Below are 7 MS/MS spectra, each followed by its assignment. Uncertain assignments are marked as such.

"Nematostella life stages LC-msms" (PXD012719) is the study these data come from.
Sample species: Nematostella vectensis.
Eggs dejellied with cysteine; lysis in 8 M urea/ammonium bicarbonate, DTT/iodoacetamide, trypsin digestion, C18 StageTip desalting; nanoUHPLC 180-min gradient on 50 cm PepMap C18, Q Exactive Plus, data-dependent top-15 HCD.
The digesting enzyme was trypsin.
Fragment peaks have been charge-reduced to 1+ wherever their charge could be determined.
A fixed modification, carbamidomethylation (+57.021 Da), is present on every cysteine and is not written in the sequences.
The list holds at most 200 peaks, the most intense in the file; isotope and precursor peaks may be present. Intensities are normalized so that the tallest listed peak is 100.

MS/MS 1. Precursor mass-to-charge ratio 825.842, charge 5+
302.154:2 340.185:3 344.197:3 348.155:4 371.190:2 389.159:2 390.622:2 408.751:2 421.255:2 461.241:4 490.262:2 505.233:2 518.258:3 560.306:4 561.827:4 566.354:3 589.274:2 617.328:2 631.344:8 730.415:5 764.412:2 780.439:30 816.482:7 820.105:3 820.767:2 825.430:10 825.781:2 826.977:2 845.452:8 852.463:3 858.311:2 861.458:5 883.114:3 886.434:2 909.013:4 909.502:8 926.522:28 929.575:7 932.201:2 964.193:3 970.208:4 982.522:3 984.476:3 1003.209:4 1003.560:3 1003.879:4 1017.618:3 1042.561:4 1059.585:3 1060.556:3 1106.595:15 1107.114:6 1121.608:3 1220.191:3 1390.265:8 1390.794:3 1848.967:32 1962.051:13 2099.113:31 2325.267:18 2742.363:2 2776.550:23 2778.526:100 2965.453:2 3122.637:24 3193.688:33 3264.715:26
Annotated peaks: 421.255 = y3+ +FVR, 780.439 = y6+ +PYV, 1848.967 = y15+, 1962.051 = y16+ +L, 2099.113 = y17+ +H, 1106.595 = y18++ +L, 2325.267 = y19+ +L, 926.522 = y23+++, 1003.209 = y25+++ +TE, 3122.637 = y26+ +D, 3193.688 = y27+ +A, 3264.715 = y28+ +A, 371.190 = b4+, 518.258 = b5+ +F, 631.344 = b6+ +I, 730.415 = b7+ +V, 861.458 = b8+ +M, 490.262 = a5+, 302.154 = int VMA, 340.185 = int EPL, 344.197 = int IVM, 348.155 = int AEF, 461.241 = int IAEF, 566.354 = int PLEIL
Match: GIAEFIVMAADTEPLEILLHLPLLCEDKNVPYVFVR
Posterior probability: 90%

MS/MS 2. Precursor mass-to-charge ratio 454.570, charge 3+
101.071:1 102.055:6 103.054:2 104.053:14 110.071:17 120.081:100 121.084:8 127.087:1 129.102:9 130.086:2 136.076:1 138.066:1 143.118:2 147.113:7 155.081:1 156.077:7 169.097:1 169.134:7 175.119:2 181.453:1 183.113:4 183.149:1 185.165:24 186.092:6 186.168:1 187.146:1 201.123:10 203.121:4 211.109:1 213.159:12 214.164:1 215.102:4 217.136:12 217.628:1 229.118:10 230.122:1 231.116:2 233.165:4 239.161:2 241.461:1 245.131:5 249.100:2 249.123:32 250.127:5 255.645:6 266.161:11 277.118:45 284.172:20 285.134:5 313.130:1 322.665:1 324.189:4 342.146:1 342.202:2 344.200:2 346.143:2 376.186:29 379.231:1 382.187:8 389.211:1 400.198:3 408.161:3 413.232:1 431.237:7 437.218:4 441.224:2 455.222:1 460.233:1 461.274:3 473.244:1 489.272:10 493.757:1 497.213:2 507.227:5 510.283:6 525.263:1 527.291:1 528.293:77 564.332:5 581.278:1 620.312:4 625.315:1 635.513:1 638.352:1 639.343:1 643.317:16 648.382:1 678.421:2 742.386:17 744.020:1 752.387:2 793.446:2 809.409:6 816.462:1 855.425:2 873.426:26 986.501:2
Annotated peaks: nothing assigned
Match: no reliable match

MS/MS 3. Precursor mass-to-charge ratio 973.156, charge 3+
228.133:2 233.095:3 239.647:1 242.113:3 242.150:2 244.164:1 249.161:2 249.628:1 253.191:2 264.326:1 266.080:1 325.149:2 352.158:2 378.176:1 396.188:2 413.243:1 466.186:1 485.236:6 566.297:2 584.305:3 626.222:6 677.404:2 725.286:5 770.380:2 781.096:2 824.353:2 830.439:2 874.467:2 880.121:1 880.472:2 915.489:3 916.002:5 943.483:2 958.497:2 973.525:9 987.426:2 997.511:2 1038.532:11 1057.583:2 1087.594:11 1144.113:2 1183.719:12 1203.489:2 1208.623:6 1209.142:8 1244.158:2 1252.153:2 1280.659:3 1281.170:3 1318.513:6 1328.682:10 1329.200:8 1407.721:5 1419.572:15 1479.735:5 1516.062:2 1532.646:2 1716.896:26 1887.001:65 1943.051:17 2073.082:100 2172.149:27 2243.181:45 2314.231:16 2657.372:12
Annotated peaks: nothing assigned
Match: none found

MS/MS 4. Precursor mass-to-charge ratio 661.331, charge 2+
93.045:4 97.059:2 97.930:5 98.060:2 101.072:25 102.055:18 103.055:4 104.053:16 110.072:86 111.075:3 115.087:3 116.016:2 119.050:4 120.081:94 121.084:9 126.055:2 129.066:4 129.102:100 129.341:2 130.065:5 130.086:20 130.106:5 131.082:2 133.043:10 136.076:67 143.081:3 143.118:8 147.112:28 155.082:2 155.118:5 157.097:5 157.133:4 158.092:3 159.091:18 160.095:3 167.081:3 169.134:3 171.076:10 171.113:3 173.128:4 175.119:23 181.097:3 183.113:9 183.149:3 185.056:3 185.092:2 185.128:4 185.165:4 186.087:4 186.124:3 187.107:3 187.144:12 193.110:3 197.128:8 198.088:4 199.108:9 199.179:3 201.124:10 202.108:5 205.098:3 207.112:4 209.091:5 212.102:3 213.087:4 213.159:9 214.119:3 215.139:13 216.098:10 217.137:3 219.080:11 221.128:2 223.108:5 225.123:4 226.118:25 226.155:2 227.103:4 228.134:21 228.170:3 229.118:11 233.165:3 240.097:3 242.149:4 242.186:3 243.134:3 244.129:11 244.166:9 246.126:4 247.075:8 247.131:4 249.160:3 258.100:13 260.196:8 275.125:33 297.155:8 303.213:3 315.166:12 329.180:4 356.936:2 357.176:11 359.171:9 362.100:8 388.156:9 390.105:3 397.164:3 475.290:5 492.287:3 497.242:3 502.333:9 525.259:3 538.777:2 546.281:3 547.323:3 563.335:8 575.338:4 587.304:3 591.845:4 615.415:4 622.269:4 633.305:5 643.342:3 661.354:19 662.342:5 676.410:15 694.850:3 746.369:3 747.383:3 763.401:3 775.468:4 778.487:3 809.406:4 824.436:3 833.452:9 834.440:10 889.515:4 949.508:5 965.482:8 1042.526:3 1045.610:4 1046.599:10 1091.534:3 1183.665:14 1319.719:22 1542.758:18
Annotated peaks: 175.119 = y1+ +R, 492.287 = y4+ +GFL, 563.335 = y5+ +A, 676.410 = y6+ +L, 775.468 = y7+ +V, 889.515 = y8+ +N, 247.075 = b2+ +DM, 362.100 = b3+ +D, 158.092 = y1-NH3+, 219.080 = a2+, 104.053 = imm(M), 120.081 = imm(F), 121.084 = imm(F) M+1
Match: DMDANVLAGFLR
Posterior probability: 85%
Could also be: something else (15%)

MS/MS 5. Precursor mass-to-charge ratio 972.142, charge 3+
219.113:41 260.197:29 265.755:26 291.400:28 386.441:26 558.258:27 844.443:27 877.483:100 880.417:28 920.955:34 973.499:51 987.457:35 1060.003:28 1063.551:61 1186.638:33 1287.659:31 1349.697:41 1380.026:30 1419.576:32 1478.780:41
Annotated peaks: 260.197 = y2+ +LK, 877.483 = y8+, 1063.551 = y9+ +W, 219.113 = b2+ +FA
Match: FAFPPSWLYVDNVEGEWGAFNDILK
Posterior probability: 60%
Could also be: something else (40%)

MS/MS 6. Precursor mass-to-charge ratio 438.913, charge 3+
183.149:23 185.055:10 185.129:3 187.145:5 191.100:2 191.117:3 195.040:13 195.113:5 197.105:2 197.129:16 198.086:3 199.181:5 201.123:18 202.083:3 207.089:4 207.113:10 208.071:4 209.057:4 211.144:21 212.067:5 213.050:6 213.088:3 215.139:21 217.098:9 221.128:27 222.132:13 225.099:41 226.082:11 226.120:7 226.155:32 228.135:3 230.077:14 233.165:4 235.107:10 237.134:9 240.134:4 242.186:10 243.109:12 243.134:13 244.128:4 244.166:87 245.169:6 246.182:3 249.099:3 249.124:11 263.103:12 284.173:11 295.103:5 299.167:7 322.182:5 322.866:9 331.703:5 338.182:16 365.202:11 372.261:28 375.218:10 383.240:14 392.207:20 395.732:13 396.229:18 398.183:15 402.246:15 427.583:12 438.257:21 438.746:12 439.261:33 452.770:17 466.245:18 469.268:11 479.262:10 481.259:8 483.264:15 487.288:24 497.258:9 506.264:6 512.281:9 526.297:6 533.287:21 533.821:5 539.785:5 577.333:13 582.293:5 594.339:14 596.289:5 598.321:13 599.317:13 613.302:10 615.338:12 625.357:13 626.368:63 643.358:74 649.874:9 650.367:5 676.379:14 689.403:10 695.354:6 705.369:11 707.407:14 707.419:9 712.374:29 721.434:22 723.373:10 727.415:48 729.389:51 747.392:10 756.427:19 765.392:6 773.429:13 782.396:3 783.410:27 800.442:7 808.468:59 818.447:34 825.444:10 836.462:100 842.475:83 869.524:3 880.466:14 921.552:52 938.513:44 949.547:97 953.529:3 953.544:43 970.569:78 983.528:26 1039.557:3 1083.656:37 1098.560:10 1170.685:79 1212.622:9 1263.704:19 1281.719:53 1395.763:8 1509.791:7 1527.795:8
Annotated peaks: nothing assigned
Match: no confident match

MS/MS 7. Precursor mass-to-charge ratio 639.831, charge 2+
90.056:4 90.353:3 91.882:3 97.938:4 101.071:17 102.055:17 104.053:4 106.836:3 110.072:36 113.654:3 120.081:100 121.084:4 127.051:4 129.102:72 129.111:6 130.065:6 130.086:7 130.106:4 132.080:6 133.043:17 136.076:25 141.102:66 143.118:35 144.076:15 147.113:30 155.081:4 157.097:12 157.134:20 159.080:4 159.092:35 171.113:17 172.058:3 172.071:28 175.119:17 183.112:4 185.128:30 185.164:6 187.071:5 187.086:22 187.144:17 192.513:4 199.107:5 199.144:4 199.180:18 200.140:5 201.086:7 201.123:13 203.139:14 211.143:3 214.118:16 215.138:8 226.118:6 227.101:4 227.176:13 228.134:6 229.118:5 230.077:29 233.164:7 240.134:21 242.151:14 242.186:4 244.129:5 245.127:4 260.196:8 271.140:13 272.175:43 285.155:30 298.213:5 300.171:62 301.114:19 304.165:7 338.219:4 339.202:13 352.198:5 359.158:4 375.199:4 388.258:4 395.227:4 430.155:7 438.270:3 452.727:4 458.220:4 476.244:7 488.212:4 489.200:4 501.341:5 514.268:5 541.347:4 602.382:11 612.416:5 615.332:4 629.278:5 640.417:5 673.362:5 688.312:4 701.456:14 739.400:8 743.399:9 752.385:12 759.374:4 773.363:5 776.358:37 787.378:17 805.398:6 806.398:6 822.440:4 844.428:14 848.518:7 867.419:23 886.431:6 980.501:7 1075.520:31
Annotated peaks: nothing assigned
Match: none found